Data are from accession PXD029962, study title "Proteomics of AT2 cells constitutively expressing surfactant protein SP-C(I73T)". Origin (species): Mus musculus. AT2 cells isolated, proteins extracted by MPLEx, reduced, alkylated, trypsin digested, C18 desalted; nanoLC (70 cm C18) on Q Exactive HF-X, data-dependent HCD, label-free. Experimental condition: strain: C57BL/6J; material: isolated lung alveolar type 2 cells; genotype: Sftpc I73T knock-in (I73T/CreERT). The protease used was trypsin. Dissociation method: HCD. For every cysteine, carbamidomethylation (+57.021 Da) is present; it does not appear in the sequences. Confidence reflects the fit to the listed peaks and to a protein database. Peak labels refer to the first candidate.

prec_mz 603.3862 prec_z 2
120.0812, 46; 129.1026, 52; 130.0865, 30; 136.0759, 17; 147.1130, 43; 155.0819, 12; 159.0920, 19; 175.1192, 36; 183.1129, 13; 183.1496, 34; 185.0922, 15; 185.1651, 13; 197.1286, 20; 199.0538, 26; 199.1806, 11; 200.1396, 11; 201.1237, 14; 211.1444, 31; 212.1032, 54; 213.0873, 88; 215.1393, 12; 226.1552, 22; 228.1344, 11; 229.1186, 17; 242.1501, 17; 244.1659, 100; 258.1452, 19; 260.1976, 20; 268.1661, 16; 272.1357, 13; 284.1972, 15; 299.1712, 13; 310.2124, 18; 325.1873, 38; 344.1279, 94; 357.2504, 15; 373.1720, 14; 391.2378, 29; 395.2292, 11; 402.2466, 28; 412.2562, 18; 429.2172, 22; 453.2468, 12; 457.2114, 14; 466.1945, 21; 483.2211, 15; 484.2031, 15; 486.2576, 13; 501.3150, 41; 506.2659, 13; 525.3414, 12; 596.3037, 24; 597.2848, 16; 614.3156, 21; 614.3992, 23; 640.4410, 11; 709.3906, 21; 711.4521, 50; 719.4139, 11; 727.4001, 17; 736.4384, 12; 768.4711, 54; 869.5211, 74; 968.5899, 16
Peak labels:
- y_2, 244.1659
- y_1-18, 129.1026
- y_1, 147.1130
- b_3, 325.1873
- a_2, 183.1496
- b_2, 211.1444
- y_1-17, 130.0865
- y_2-18, 226.1552
- y_3, 357.2504
- b_7, 736.4384
- b_7-17, 719.4139
- y_6, 640.4410
Candidate: LPNIQAVLLPK
Probability: 99%
Competing matches: n/a
Mods: none | Formula: C57H100N14O14 | Calculated mass: 1204.7543 Da | Matched intensity: 24% | Bonds covered: 7 of 10 | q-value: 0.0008 | Termini: one end was not made by the enzyme | Stretches of unproven order: L1-P2, I4-Q5, A6-V7